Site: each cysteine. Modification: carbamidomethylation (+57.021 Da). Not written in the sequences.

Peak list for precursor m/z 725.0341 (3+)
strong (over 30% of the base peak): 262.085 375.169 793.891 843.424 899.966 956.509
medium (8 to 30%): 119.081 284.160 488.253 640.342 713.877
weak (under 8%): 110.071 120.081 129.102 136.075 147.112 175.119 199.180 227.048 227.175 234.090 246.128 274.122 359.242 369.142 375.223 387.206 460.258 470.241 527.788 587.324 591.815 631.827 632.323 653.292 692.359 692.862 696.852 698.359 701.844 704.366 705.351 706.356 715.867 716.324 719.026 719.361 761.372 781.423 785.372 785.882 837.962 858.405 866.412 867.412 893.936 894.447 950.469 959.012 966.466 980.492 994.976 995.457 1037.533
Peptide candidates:
1. TCILVCFPGAPRPSEEAIR: 0.99
Modified residues: only the fixed ones; Error: -0.7 ppm; Explained intensity: 68%; Measured neutral mass: 2172.080 Da; Residues the ladder does not order: T1-C2, G9-A10, P11-E16, A17-I18
Annotated peaks: 899.966 (y16 2+), 793.891 (y14 2+), 956.509 (y17 2+), 262.085 (b2), 375.169 (b3), 640.342 (y12 2+), 713.877 (y13 2+), 488.253 (b4), 719.361 (precursor-NH3 3+), 175.119 (y1), 234.090 (a2), 120.081 (F immonium), 587.324 (b5), 246.128 (internal CI-CO), 274.122 (internal CI), 387.206 (internal CIL), 719.026 (precursor-H2O 3+), 470.241 (b4-H2O), 632.323 (y12-NH3 2+ isotope), 1037.533 (y9-NH3), 785.372 (y14-NH3 2+), 631.827 (y12-NH3 2+), 227.175 (internal IL), 359.242 (y3), 199.180 (internal IL-CO), 527.788 (y9 2+), 591.815 (y11 2+), 460.258 (a4)

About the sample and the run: Conditions of this sample: run type: standard. The experiment used HCD for fragmentation. The sample consists of synthetic peptides.